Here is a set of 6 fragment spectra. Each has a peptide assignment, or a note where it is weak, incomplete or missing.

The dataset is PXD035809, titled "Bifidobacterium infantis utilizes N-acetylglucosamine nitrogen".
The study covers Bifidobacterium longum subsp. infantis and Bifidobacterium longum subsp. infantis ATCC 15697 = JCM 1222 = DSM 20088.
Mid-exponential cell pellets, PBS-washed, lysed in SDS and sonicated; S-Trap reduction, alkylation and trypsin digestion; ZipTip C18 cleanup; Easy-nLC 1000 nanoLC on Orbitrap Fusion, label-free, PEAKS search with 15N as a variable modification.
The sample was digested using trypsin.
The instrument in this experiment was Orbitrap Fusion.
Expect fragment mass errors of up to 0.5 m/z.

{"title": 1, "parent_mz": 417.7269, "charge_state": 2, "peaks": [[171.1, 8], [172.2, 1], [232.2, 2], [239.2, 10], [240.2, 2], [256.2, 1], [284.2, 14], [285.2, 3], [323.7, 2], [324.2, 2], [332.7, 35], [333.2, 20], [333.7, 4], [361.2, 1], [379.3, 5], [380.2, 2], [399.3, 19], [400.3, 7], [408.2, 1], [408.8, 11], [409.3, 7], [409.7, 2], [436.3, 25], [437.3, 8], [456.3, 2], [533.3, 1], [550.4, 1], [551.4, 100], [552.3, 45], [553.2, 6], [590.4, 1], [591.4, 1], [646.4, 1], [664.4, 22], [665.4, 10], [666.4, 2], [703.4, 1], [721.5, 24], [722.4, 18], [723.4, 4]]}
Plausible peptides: no confident match

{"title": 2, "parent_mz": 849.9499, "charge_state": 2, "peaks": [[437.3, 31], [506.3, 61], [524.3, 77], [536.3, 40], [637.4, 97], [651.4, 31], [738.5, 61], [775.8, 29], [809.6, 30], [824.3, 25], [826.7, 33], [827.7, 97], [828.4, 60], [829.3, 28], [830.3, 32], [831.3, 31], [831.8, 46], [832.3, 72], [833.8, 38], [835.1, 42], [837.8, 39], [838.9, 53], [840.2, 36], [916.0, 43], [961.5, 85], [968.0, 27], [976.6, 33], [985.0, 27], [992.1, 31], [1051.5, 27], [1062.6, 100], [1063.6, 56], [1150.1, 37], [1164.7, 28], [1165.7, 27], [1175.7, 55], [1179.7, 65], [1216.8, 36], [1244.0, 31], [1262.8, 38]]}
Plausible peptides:
#1 [-17.0265]-QVLSLITNPVDVIC[+45.9877]R [highly likely]
Labelled peaks: 437.3 (y3), 506.3 (b5-H2O), 524.3 (b5), 536.3 (y4), 637.4 (b6), 651.4 (y5), 738.5 (b7), 961.5 (y8), 1062.6 (y9), 1063.6 (y9 13C), 1175.7 (y10), 1262.8 (b12)

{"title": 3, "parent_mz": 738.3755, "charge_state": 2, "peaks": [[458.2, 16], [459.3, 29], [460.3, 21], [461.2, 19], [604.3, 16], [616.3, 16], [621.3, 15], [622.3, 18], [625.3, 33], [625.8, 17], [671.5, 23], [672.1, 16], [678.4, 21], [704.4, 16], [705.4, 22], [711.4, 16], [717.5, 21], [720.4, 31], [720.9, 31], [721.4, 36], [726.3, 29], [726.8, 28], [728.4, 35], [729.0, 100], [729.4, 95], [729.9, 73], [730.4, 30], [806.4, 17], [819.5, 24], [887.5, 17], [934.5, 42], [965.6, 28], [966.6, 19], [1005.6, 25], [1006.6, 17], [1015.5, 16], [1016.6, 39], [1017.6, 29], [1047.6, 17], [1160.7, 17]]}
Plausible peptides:
#1 WELLQQVDTSTR [more likely than not]
Labelled peaks: 678.4 (y6), 729.0 (precursor-H2O^2), 806.4 (y7), 934.5 (y8), 1047.6 (y9), 1160.7 (y10)

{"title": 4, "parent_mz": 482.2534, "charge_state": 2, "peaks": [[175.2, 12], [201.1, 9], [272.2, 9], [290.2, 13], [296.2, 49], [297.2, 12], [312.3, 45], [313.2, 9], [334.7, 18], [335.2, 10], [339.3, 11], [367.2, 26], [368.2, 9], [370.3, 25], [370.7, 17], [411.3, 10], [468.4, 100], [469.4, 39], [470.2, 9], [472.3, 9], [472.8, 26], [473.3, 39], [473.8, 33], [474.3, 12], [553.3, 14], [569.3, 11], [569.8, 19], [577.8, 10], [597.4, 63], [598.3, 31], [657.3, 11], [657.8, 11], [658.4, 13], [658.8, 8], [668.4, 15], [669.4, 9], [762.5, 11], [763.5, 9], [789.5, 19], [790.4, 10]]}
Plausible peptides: no confident match

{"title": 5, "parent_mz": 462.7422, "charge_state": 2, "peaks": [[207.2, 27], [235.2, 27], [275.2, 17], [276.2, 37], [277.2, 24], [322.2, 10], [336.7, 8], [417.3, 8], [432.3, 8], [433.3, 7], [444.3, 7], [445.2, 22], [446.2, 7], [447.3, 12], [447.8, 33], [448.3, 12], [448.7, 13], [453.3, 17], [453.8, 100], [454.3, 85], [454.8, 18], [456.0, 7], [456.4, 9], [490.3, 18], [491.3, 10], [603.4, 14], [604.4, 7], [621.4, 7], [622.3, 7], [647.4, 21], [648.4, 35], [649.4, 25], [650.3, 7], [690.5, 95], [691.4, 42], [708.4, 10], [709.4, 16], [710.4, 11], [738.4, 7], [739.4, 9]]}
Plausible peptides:
#1 AYSLDVTR [more likely than not]
Labelled peaks: 207.2 (a2), 235.2 (b2), 276.2 (y2), 322.2 (b3), 417.3 (b4-H2O), 453.8 (precursor-H2O^2), 490.3 (y4), 603.4 (y5), 604.4 (y5 13C), 621.4 (a6), 690.5 (y6), 691.4 (y6 13C)

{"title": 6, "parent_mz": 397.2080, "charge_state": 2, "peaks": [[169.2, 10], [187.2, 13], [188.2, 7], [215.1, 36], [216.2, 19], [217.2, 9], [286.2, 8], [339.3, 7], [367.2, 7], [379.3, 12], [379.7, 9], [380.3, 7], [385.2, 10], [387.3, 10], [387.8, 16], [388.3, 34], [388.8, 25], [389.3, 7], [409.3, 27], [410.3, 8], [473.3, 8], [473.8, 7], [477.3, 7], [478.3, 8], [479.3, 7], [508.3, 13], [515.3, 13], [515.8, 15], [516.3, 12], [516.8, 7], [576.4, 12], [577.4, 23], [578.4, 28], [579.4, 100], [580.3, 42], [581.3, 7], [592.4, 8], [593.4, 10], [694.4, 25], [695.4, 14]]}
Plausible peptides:
#1 VDAVFDK [more likely than not]
Labelled peaks: 187.2 (a2), 215.1 (b2), 286.2 (b3), 367.2 (b4-H2O), 385.2 (b4), 388.3 (precursor-H2O^2), 409.3 (y3), 410.3 (y3 13C), 508.3 (y4), 579.4 (y5), 580.3 (y5 13C), 694.4 (y6), 695.4 (y6 13C)